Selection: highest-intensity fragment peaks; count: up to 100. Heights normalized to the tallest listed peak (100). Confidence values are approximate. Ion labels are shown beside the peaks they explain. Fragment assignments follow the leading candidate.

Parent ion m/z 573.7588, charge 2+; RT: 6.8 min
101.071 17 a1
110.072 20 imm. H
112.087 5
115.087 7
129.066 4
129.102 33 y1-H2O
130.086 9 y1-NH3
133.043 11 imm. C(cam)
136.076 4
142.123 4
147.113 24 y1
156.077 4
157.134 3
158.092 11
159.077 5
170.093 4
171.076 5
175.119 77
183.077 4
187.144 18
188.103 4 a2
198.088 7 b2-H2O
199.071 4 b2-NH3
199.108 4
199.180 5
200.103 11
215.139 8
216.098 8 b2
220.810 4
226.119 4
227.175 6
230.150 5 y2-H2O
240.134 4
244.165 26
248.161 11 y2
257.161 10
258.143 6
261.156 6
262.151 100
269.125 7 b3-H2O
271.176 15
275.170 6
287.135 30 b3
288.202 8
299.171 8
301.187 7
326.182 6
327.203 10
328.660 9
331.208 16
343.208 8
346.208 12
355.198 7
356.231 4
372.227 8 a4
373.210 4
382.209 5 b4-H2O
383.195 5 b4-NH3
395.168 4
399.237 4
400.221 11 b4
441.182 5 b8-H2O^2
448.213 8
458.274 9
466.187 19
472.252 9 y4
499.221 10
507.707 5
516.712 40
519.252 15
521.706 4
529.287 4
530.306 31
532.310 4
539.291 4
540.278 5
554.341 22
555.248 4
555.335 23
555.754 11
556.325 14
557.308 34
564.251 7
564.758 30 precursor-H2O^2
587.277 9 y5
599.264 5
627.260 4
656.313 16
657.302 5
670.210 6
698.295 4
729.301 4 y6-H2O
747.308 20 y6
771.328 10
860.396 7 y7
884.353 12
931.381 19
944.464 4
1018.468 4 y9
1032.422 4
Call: QSALC(+57.02)DSHTK
Confidence: 0.90
Elemental formula: C45H75N15O18S
Mass error: -9.1 ppm
Explained intensity: 27%
Backbone bonds with an ion: 8 of 9
Residues whose order the peaks leave open: S7-H8

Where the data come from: Sample species: Arabidopsis thaliana. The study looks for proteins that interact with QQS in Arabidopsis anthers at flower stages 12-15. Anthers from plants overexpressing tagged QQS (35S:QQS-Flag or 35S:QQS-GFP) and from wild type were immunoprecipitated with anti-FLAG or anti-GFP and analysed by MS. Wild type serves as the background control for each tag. Sample details: material: anthers; time: flower stage 12-15; genotype: QQS overexpression (35S:QQS-Flag); extract: anti-FLAG immunoprecipitation. Proteolysis was carried out with trypsin. MS/MS on LTQ, fragmentation by HCD.